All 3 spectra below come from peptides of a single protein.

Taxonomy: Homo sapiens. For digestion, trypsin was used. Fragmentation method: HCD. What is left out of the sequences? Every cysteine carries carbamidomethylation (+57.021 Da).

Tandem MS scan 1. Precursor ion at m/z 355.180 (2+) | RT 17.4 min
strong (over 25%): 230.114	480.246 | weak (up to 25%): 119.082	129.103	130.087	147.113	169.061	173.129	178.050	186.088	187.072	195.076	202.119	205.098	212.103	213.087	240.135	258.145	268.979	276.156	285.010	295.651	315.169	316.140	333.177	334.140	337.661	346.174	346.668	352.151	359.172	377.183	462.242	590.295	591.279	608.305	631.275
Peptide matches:
  TQFGEK - near certain, 99%
Ion assignments: {"480.246": "y4+", "230.114": "b2+", "591.279": "y5-NH3+", "333.177": "y3+", "147.113": "y1+", "129.103": "y1-H2O+", "212.103": "b2-H2O+", "608.305": "y5+", "130.087": "y1-NH3+", "258.145": "y2-H2O+", "205.098": "FG internal", "334.140": "FGE internal", "276.156": "y2+", "590.295": "y5-H2O+", "346.668": "precursor-NH3++", "202.119": "a2+", "187.072": "GE internal", "377.183": "b3+", "346.174": "precursor-H2O++", "213.087": "b2-NH3+", "315.169": "y3-H2O+", "359.172": "b3-H2O+", "169.061": "GE-H2O internal", "295.651": "y5-H2O++"}

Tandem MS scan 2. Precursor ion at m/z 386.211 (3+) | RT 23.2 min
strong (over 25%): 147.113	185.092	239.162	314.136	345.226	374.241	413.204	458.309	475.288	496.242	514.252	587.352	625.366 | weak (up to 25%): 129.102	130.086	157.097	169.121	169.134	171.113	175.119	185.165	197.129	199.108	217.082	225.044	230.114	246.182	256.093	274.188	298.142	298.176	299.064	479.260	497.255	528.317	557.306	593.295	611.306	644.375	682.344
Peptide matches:
  TPVTDPATGAVK - near certain, 99%
Ion assignments: {"475.288": "y5+", "514.252": "b5+", "374.241": "y4+", "625.366": "y7-H2O+", "413.204": "PVTD internal", "314.136": "TDP internal", "496.242": "b5-H2O+", "147.113": "y1+", "171.113": "a2+", "230.114": "ATG internal", "298.176": "b3+", "611.306": "b6+", "169.134": "PV-CO internal", "129.102": "y1-H2O+", "199.108": "b2+", "197.129": "PV internal", "682.344": "b7+", "130.086": "y1-NH3+", "593.295": "b6-H2O+", "217.082": "TD internal", "528.317": "y6-H2O+", "246.182": "y2+"}

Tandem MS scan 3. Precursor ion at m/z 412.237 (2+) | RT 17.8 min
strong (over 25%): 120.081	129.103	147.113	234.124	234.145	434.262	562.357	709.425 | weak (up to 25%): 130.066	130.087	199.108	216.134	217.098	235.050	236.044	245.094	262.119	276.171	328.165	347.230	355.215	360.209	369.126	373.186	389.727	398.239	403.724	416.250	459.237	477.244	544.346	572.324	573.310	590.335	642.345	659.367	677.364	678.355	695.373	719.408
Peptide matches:
  NFKSISK - near certain, 99%
Ion assignments: {"562.357": "y5+", "234.124": "a2+", "434.262": "y4+", "129.103": "y1-H2O+", "120.081": "immonium F", "709.425": "y6+", "147.113": "y1+", "234.145": "y2+", "403.724": "precursor-NH3++", "262.119": "b2+", "130.087": "y1-NH3+", "544.346": "y5-H2O+", "216.134": "y2-H2O+", "677.364": "b6+", "373.186": "b3-NH3+", "347.230": "y3+", "416.250": "y4-H2O+", "355.215": "y6++", "572.324": "b5-H2O+", "573.310": "b5-NH3+", "590.335": "b5+", "276.171": "FK internal", "459.237": "b4-H2O+", "477.244": "b4+", "245.094": "b2-NH3+"}

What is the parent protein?
Very long-chain specific acyl-CoA dehydrogenase, mitochondrial (ACADVL, P49748).

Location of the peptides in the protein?
TPVTDPATGAVK (265-276), TQFGEK (367-372), NFKSISK (633-639).

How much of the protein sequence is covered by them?
4% of the protein: 25 of 655 residues.